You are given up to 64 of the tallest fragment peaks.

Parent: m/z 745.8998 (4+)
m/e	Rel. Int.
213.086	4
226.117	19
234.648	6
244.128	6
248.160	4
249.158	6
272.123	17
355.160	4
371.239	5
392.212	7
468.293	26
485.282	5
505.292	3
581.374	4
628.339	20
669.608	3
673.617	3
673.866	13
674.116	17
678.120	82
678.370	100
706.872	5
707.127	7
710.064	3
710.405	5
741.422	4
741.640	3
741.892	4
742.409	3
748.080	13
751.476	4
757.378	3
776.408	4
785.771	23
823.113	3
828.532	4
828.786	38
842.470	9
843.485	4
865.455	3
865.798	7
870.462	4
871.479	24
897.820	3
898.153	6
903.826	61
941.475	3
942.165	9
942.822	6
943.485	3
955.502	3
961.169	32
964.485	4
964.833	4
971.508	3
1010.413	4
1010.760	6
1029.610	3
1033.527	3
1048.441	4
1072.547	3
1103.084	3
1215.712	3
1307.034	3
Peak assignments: y2 +TK (248.160) | y4 +GS (392.212) | y5 +I (505.292) | y20(3+) (710.064) | y21(3+) +N (748.080) | y22(3+) +L (785.771) | y23(3+) +E (828.786) | y24(3+) +Q (871.479) | y25(3+) +P (903.826) | y25(4+) (678.120) | y26(3+) +D (942.165) | y26(4+) (706.872) | y27(3+) +G (961.169) | b3 +VGD (272.123) | a3 (244.128) | p-NH3(4+) (741.640) | int. PQE (355.160) | int. ITR (371.239) | y25(4+)+i (678.370) | y26(4+)+i (707.127) | y20(3+)+i (710.405) | p-NH3(4+)+i (741.892)
Best hit: VGDPQELNGITRALCATRQEPLLIGSTK [0.90]
Molecular formula: C127H218N38O42S | Error: -3.7 ppm | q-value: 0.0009 | Organism: Homo sapiens | Neutral mass: 2979.570 Da | Order not shown by the fragments: G9-L23, G25-S26, T27-K28

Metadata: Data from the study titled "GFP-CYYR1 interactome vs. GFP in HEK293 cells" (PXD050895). This sample is of Homo sapiens origin. Conditions of this sample: strain: HEK293; material: cell lysate; extract: GFP-Trap affinity pull-down. Proteolysis was carried out with trypsin. The fragmentation method was HCD, and the measurements were made on Q Exactive HF-X.